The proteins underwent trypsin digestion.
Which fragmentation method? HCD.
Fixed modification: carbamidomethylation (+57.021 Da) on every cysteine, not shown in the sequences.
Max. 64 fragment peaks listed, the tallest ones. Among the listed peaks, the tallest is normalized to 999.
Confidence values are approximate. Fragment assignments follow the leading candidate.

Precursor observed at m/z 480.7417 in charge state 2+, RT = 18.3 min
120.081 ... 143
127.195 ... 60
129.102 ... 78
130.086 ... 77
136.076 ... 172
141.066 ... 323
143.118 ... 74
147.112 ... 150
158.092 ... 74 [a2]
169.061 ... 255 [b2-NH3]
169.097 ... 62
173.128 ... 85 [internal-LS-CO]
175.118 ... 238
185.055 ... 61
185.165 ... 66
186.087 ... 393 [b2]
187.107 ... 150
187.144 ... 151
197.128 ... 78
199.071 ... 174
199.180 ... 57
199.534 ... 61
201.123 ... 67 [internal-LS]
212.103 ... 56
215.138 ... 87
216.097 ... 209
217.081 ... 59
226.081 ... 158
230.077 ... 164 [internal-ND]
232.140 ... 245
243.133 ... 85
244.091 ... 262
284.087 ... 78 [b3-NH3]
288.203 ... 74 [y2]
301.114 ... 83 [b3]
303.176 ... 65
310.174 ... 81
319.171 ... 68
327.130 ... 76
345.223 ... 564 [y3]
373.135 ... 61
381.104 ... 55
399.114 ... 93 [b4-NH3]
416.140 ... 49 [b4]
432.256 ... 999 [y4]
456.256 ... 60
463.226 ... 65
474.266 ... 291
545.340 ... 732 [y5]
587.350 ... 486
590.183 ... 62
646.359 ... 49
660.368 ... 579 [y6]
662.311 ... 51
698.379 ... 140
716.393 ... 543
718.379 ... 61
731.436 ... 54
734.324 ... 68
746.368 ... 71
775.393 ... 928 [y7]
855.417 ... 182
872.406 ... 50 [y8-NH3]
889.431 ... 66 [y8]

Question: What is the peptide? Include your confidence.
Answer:
* ANDDLSGRL: secure, 99%

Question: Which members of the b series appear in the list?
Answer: b2, b3 and b4.